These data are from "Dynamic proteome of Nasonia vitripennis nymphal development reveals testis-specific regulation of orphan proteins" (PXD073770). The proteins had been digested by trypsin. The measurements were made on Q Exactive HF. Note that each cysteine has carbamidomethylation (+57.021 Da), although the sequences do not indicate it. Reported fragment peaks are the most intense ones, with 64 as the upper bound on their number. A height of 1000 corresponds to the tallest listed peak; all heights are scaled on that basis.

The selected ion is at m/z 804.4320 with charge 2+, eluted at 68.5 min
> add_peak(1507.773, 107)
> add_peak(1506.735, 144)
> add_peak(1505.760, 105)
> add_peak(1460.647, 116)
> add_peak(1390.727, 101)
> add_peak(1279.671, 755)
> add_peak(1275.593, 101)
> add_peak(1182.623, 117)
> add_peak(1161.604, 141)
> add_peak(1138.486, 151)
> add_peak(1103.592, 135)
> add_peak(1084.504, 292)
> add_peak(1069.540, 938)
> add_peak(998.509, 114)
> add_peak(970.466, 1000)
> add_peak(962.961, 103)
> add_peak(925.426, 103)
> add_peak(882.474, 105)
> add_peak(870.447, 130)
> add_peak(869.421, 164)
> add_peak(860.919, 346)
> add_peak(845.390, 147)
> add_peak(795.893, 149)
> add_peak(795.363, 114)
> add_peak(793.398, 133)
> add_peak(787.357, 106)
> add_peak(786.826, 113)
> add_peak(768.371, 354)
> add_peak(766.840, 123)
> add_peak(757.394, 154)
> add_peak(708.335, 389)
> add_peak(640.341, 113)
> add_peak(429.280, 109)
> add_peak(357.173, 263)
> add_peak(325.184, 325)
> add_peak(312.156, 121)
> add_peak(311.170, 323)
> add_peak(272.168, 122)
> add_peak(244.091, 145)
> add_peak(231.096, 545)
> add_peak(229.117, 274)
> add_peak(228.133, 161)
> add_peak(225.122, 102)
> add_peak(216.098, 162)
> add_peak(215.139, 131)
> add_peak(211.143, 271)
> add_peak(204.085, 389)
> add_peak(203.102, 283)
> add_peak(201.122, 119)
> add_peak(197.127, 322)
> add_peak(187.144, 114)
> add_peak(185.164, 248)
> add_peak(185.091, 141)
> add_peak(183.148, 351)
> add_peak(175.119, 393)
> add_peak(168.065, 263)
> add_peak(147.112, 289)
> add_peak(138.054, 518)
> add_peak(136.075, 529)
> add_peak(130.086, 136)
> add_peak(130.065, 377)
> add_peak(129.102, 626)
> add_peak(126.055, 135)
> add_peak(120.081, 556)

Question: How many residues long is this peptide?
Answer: Peptide length = 14 residues.

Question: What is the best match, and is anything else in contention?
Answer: {"LTNPIVTTYIDTEK": "very high"}

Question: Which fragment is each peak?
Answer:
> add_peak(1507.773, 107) [?]
> add_peak(1506.735, 144) [?]
> add_peak(1505.760, 105) [?]
> add_peak(1460.647, 116) [?]
> add_peak(1390.727, 101) [?]
> add_peak(1279.671, 755) [y11]
> add_peak(1275.593, 101) [?]
> add_peak(1182.623, 117) [y10]
> add_peak(1161.604, 141) [?]
> add_peak(1138.486, 151) [?]
> add_peak(1103.592, 135) [?]
> add_peak(1084.504, 292) [?]
> add_peak(1069.540, 938) [y9]
> add_peak(998.509, 114) [?]
> add_peak(970.466, 1000) [y8]
> add_peak(962.961, 103) [?]
> add_peak(925.426, 103) [?]
> add_peak(882.474, 105) [?]
> add_peak(870.447, 130) [?]
> add_peak(869.421, 164) [y7]
> add_peak(860.919, 346) [?]
> add_peak(845.390, 147) [?]
> add_peak(795.893, 149) [?]
> add_peak(795.363, 114) [?]
> add_peak(793.398, 133) [?]
> add_peak(787.357, 106) [?]
> add_peak(786.826, 113) [?]
> add_peak(768.371, 354) [y6]
> add_peak(766.840, 123) [?]
> add_peak(757.394, 154) [?]
> add_peak(708.335, 389) [?]
> add_peak(640.341, 113) [y11^2]
> add_peak(429.280, 109) [?]
> add_peak(357.173, 263) [?]
> add_peak(325.184, 325) [int. NPI]
> add_peak(312.156, 121) [b3-NH3]
> add_peak(311.170, 323) [b3-H2O]
> add_peak(272.168, 122) [?]
> add_peak(244.091, 145) [?]
> add_peak(231.096, 545) [?]
> add_peak(229.117, 274) [?]
> add_peak(228.133, 161) [?]
> add_peak(225.122, 102) [?]
> add_peak(216.098, 162) [?]
> add_peak(215.139, 131) [b2]
> add_peak(211.143, 271) [?]
> add_peak(204.085, 389) [?]
> add_peak(203.102, 283) [?]
> add_peak(201.122, 119) [?]
> add_peak(197.127, 322) [b2-H2O]
> add_peak(187.144, 114) [a2]
> add_peak(185.164, 248) [?]
> add_peak(185.091, 141) [?]
> add_peak(183.148, 351) [?]
> add_peak(175.119, 393) [?]
> add_peak(168.065, 263) [?]
> add_peak(147.112, 289) [y1]
> add_peak(138.054, 518) [?]
> add_peak(136.075, 529) [imm(Y)]
> add_peak(130.086, 136) [y1-NH3]
> add_peak(130.065, 377) [?]
> add_peak(129.102, 626) [y1-H2O]
> add_peak(126.055, 135) [?]
> add_peak(120.081, 556) [?]

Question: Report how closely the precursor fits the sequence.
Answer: Taking 804.4300 as the calculated m/z, the error equals +2.5 ppm.

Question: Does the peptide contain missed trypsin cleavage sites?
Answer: Zero.

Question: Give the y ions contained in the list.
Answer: y1, y6, y7, y8, y9, y10 and y11.